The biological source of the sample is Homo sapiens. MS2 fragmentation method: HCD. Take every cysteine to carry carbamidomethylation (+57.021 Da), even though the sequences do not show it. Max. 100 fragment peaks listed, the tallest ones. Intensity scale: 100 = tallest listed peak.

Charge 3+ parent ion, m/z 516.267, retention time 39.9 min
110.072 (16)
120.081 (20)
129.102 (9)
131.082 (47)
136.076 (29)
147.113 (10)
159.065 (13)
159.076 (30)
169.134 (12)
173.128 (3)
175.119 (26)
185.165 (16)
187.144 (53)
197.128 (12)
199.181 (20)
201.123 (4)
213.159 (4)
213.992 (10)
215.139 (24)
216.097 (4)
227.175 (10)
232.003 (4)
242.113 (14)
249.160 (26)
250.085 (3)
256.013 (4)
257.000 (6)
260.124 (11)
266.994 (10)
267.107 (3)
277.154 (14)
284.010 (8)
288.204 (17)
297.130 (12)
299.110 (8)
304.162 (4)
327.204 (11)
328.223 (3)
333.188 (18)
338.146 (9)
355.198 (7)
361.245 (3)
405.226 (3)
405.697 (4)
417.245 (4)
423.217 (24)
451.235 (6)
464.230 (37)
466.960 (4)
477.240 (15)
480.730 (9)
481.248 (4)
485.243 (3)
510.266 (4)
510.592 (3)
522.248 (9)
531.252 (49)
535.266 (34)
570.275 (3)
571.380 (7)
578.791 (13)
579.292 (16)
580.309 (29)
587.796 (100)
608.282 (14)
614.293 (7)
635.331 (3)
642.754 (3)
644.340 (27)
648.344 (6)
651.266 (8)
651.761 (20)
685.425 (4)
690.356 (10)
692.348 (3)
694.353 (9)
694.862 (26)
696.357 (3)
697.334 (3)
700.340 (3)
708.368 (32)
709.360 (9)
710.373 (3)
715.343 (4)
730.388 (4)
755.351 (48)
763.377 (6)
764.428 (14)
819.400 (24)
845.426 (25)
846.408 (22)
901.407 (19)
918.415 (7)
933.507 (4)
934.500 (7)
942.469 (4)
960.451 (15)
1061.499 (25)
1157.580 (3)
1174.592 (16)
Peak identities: 175.119 y1+; 304.162 y2+; 417.245 y3+; 580.309 y4+; 708.368 y5+; 845.426 y6+; 423.217 y6++; 960.451 y7+; 480.730 y7++; 1061.499 y8+; 531.252 y8++; 1174.592 y9+; 587.796 y9++; 644.340 y10++; 694.862 y11++; 159.076 b2+; 260.124 b3+; 690.356 y5-H2O+; 522.248 y8-H2O++; 578.791 y9-H2O++; 635.331 y10-H2O++; 242.113 b3-H2O+; 355.198 b4-H2O+; 131.082 a2+; 510.266 precursor-H2O+++; 510.592 precursor-NH3+++; 187.144 int(TI-CO); 197.128 int(TI-H2O); 199.181 int(IL-CO); 215.139 int(TI); 227.175 int(IL); 249.160 int(YL-CO); 277.154 int(YL); 328.223 int(TIL); 110.072 imm. H; 136.076 imm. Y; 579.292 y9-H2O++ isotope
Candidate: SATILTDHQYLER
Reliability: 99%
PTMs: none | Bond coverage: 11 of 12 | Source protein: Protection of telomeres protein 1 (POT1, Q9NUX5) | Protein positions: 333-345 | Taxon: Homo sapiens